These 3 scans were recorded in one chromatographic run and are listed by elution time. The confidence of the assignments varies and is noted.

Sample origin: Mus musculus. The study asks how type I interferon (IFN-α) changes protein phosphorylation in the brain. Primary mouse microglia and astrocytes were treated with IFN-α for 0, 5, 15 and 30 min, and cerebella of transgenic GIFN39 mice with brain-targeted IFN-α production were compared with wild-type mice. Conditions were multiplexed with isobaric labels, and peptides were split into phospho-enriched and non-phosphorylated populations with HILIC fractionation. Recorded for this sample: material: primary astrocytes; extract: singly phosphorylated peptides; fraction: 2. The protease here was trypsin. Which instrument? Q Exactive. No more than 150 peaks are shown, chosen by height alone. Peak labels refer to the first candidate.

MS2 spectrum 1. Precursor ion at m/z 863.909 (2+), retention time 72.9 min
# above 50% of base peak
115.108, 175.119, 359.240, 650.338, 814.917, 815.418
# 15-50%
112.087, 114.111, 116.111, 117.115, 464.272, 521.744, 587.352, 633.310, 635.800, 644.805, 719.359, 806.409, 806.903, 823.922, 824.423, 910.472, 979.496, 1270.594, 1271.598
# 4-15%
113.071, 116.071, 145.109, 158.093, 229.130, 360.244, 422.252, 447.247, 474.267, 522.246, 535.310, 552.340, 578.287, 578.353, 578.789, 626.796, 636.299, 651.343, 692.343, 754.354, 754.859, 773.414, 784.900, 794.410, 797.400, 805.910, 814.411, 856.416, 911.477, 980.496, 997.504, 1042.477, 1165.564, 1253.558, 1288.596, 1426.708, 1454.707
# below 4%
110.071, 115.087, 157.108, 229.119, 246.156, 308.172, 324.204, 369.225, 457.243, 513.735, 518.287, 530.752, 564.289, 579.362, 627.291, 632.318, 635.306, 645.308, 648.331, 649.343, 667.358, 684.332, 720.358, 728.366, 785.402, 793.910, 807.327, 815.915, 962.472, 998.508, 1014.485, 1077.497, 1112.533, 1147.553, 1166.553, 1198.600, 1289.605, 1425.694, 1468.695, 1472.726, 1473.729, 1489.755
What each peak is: 110.071 Imm-H | 112.087 Imm-R-17 | 114.111 reporter | 115.108 reporter | 116.111 reporter | 117.115 reporter | 145.109 cleaved tag | 157.108 y(1)-18 | 158.093 y(1)-17 | 175.119 y(1) | 229.119 internal-LD | 229.130 y(2)-17 | 246.156 y(2) | 308.172 b(1) | 359.240 y(3) | 360.244 y(3)+i | 447.247 b(2)-17 | 457.243 y(4)-17 | 464.272 b(2) | 474.267 y(4) | 518.287 b(3)-17 | 521.744 b(8)-98^2 | 522.246 b(8)-98^2+i | 535.310 b(3) | 578.287 b(9)-98^2 | 578.789 b(9)-98^2+i | 587.352 y(5) | 633.310 b(4)-17 | 635.800 b(10)-98^2 | 636.299 b(10)-98^2+i | 650.338 b(4) | 651.343 b(4)+i | 692.343 b(11)-98^2 | 719.359 b(5)-98 | 720.358 b(5)-98+i | 773.414 y(7) | 814.917 p-98^2 | 815.418 p-98^2+i | 815.915 p-98^2+2i | 856.416 b(6)-98 | 910.472 y(8) | 911.477 y(8)+i | 979.496 y(9)-98 | 980.496 y(9)-98+i | 1042.477 b(8)-98 | 1165.564 y(11)-98 | 1270.594 b(10)-98 | 1271.598 b(10)-98+i | 1454.707 b(12)-98
Putative IDs: {"(itraq4)-YRADS(ph)HGELDLAR": "99%"}
Bond coverage: 11 of 12

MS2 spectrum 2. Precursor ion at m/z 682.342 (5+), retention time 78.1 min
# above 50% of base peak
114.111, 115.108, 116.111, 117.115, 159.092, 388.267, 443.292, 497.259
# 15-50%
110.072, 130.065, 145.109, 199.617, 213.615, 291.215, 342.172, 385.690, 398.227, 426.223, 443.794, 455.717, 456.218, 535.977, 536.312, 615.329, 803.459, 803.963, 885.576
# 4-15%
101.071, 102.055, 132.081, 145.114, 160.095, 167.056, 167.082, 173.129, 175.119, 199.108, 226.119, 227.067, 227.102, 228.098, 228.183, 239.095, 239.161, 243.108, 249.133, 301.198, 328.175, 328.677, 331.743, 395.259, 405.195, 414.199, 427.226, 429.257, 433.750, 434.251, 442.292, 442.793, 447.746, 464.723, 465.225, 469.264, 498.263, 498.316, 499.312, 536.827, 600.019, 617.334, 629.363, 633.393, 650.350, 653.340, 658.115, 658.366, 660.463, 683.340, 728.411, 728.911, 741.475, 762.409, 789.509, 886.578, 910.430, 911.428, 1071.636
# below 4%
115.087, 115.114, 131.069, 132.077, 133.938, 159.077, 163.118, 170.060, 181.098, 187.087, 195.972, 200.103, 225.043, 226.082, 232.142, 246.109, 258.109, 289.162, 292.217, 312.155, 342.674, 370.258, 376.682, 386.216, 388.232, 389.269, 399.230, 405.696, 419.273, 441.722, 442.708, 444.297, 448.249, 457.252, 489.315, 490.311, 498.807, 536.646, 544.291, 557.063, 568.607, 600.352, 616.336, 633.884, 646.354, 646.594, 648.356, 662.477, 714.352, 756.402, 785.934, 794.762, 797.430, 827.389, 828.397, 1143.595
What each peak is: 101.071 Imm-Q | 102.055 Imm-E | 110.072 Imm-H | 114.111 reporter | 115.108 reporter | 115.114 reporter | 116.111 reporter | 117.115 reporter | 145.109 cleaved tag | 159.092 Imm-W | 160.095 Imm-W+i | 181.098 internal-PT-18 | 199.108 internal-PT | 213.615 b(3)^2 | 226.119 internal-PQ | 227.102 internal-EP | 232.142 b(1) | 243.108 internal-NQ | 249.133 b(4)^2 | 258.109 internal-QE | 289.162 b(2) | 291.215 y(1) | 292.217 y(1)+i | 342.172 b(5)^2 | 342.674 b(5)^2+i | 370.258 y(2)-18 | 376.682 b(6)-18^2 | 385.690 b(6)^2 | 388.232 internal-DK(itraq4) | 388.267 y(2) | 389.269 y(2)+i | 398.227 a(3) | 399.230 a(3)+i | 405.195 b(7)-18^2 | 405.696 b(7)-18^2+i | 414.199 b(7)^2 | 426.223 b(3) | 427.226 b(3)+i | 443.292 y(5)^2 | 443.794 y(5)^2+i | 444.297 y(5)^2+2i | 455.717 b(8)-98^2 | 456.218 b(8)-98^2+i | 469.264 a(4) | 497.259 b(4) | 498.263 b(4)+i | 498.316 internal-PQK(itraq4) | 498.807 y(6)-18^2 | 629.363 y(8)^2 | 660.463 y(3) | 728.411 y(10)^2 | 728.911 y(10)^2+i | 827.389 b(7) | 828.397 b(7)+i | 885.576 y(5) | 886.578 y(5)+i | 910.430 b(8)-98 | 911.428 b(8)-98+i | 1071.636 y(7)
Putative IDs: {"(itraq4)-SGHAWSGT(ph)VNQEDK(itraq4)SPTWGEPQK(itraq4)PK(itraq4)": "50%", "(itraq4)-SGHAWSGTVNQEDK(itraq4)S(ph)PTWGEPQK(itraq4)PK(itraq4)": "45%"}
Too few site-determining ions to place the modification firmly.

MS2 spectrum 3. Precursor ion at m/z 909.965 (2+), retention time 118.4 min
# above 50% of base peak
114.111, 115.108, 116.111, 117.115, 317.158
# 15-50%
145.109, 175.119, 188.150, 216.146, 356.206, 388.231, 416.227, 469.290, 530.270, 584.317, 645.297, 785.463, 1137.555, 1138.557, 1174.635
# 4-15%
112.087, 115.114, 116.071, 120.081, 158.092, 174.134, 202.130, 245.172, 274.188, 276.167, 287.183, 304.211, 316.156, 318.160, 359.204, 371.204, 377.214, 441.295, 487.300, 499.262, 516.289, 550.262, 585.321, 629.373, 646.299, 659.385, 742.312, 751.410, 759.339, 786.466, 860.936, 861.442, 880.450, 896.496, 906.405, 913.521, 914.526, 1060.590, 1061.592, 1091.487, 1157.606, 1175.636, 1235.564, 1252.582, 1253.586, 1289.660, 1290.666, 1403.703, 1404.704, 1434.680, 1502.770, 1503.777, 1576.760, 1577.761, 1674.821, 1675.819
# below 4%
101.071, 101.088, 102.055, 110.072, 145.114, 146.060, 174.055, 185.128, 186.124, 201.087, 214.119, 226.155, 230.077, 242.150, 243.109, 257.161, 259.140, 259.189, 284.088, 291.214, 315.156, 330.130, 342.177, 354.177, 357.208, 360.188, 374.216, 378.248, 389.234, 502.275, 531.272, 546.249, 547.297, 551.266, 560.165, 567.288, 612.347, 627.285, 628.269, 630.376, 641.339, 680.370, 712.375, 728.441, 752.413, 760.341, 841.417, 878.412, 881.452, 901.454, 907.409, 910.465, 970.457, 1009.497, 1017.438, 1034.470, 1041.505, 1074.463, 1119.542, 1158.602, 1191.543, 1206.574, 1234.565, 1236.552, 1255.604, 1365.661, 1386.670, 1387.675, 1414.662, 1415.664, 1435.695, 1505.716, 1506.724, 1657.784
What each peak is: 101.071 Imm-Q | 112.087 Imm-R-17 | 114.111 reporter | 115.108 reporter | 115.114 reporter | 116.111 reporter | 117.115 reporter | 120.081 Imm-F | 145.109 cleaved tag | 158.092 y(1)-17 | 174.134 a(1) | 175.119 y(1) | 186.124 internal-VN-28 | 202.130 b(1) | 214.119 internal-VN | 230.077 internal-ND | 242.150 internal-LQ | 243.109 internal-QN | 257.161 y(2)-17 | 274.188 y(2) | 317.158 b(2) | 318.160 b(2)+i | 342.177 internal-QNV | 371.204 y(3)-17 | 388.231 y(3) | 389.234 y(3)+i | 416.227 b(3) | 499.262 y(4)-17 | 502.275 a(4) | 516.289 y(4) | 530.270 b(4) | 531.272 b(4)+i | 612.347 y(5)-17 | 627.285 b(5)-18 | 628.269 b(5)-17 | 629.373 y(5) | 630.376 y(5)+i | 645.297 b(5) | 646.299 b(5)+i | 728.441 y(6) | 742.312 b(6)-17 | 759.339 b(6) | 760.341 b(6)+i | 785.463 y(7) | 786.466 y(7)+i | 878.412 a(7) | 896.496 y(8)-17 | 901.454 p-17^2 | 906.405 b(7) | 907.409 b(7)+i | 913.521 y(8) | 914.526 y(8)+i | 1017.438 b(8)-17 | 1034.470 b(8) | 1060.590 y(9) | 1061.592 y(9)+i | 1074.463 b(9)-17 | 1091.487 b(9) | 1157.606 y(10)-17 | 1158.602 y(10)-17+i | 1174.635 y(10) | 1175.636 y(10)+i | 1289.660 y(11) | 1290.666 y(11)+i | 1386.670 y(12)-17 | 1387.675 y(12)-17+i | 1403.703 y(12) | 1404.704 y(12)+i | 1414.662 b(12)-17 | 1415.664 b(12)-17+i | 1502.770 y(13) | 1503.777 y(13)+i
Putative IDs: {"(itraq4)-GDVNDNFQGVLQNVR": "99%"}
Bond coverage: 14 of 14